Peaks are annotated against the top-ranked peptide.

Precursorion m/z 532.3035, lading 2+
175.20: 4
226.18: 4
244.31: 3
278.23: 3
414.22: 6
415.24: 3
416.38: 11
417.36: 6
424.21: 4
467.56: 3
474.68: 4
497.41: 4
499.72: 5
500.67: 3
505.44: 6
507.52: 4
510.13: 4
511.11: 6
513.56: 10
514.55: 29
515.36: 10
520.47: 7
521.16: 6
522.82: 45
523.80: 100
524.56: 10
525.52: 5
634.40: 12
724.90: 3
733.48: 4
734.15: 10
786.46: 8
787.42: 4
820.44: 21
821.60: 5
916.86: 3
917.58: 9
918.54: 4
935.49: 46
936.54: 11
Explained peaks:
ion	m/z
b2-H2O	226.18
b2	244.31
precursor-H2O++	522.82
y6	634.40
y7	733.48
b8-H2O	786.46
y8	820.44
y8 13C	821.60
b9	917.58
y9	935.49
y9 13C	936.54
Putative peptide: KDSVSSLSLK (confidence 99%)
Modifications: none
Intensity explained: 37%
Backbone bonds with an ion: 5 of 9
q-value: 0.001
Residues whose order the peaks leave open: S5-L9

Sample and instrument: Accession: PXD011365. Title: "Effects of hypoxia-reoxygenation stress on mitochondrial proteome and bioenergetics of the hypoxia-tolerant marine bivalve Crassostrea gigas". The origin of the sample is Magallana gigas. Recorded for this sample: material: gill mitochondria. Protease for the digest: trypsin. The spectra were recorded with CID fragmentation. Expect fragment mass errors of up to 0.5 m/z.